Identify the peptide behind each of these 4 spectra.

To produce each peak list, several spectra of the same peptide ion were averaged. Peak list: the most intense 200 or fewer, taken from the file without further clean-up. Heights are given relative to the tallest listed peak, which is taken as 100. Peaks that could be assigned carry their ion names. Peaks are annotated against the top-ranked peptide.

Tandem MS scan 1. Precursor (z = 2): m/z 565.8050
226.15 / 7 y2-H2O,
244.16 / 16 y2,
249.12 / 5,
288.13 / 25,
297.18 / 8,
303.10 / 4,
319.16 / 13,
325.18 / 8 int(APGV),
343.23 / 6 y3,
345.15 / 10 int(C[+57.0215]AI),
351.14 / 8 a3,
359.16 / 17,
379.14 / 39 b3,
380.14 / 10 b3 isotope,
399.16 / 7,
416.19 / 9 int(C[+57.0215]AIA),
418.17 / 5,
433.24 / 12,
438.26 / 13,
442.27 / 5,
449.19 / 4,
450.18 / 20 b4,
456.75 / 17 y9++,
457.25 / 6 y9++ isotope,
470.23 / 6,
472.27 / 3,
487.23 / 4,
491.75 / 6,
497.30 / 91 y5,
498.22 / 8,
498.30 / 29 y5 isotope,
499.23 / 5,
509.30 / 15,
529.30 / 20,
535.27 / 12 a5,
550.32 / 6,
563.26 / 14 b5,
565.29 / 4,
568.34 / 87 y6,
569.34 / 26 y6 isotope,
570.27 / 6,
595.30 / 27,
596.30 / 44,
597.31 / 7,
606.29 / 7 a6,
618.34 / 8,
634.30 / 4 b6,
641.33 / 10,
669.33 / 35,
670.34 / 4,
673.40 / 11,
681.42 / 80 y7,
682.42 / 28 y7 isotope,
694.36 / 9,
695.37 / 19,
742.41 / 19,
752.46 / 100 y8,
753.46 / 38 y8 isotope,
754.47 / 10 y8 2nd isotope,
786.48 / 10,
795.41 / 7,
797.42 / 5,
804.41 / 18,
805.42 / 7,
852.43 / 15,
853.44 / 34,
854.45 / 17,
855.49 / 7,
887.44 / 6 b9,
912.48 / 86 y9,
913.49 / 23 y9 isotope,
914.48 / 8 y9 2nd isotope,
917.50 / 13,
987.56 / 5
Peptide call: AFC[+57.0215]AIAPGVPK
Estimated confidence: 0.99

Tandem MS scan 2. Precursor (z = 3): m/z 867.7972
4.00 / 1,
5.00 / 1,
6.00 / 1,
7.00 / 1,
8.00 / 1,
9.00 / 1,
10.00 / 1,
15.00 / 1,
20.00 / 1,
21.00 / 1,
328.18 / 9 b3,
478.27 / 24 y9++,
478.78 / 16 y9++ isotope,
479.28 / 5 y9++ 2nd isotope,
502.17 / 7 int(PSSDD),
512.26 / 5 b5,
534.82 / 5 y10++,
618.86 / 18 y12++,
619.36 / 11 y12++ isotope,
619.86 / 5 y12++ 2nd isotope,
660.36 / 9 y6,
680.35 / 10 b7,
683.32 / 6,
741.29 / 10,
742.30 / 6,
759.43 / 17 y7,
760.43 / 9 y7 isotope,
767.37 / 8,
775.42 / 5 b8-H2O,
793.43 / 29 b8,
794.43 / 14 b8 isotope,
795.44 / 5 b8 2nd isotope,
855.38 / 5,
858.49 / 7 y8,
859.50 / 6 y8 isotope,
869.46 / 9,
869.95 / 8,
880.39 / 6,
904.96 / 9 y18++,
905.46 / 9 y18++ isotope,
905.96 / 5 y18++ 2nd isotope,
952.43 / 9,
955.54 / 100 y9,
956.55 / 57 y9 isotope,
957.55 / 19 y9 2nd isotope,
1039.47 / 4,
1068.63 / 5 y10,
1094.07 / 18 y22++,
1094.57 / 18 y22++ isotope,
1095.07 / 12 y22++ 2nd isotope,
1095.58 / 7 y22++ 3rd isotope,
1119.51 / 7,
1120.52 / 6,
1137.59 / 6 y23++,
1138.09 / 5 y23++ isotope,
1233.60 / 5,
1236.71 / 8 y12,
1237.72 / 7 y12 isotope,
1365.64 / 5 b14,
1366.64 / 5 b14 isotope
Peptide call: DVISPPALPSSDDAPAIPVVDLSVAR
Estimated confidence: 0.90

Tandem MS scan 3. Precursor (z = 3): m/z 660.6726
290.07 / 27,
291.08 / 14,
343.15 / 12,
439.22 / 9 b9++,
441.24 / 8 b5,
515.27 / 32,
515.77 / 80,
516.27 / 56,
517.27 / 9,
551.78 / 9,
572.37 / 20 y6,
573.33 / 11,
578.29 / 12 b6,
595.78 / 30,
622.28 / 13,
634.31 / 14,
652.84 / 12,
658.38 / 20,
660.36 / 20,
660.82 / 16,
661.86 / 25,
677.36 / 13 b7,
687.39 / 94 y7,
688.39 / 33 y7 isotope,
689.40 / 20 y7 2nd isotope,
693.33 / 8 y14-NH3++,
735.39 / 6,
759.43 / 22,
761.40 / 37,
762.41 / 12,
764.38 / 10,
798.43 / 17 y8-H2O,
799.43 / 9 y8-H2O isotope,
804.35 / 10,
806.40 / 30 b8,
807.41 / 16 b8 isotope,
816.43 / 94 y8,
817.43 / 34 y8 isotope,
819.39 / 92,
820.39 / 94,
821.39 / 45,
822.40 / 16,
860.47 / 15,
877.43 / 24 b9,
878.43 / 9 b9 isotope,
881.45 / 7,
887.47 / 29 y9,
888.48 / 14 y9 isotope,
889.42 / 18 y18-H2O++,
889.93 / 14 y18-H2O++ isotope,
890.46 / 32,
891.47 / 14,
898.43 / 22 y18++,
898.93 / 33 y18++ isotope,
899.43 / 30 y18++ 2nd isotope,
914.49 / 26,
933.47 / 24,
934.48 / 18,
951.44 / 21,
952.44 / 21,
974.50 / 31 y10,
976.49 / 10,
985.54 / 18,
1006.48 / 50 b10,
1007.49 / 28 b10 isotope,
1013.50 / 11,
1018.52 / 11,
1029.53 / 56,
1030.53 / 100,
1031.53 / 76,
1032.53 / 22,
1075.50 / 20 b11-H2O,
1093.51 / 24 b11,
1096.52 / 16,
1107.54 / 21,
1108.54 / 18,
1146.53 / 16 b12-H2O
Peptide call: AINAAHVEAESAEN[+0.9840]GIGVVK
Estimated confidence: 0.99

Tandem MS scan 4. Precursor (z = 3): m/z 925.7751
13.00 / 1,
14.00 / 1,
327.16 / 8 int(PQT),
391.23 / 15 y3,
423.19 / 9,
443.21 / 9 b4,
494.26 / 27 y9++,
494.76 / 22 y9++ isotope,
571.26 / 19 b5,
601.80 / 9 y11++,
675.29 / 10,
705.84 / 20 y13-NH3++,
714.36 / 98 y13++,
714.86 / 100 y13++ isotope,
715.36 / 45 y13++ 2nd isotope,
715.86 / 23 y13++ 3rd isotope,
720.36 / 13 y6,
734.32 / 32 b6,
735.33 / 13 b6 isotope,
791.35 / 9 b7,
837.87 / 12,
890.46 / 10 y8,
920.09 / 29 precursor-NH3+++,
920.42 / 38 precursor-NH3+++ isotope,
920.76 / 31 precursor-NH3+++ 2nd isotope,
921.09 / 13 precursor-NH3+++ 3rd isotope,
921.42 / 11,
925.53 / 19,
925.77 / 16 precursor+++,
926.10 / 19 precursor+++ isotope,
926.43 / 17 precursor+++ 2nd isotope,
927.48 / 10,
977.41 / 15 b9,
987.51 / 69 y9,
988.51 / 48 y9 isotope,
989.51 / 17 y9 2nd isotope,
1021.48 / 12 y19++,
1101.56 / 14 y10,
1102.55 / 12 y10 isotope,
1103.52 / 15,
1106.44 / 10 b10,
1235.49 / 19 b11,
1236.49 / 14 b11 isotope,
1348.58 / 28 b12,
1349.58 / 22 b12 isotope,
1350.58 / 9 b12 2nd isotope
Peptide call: ALEEQYGGEEELPQTNPGLNNTPFK
Estimated confidence: 0.99

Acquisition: The sample is from Zea mays. Method used for fragmentation: CID.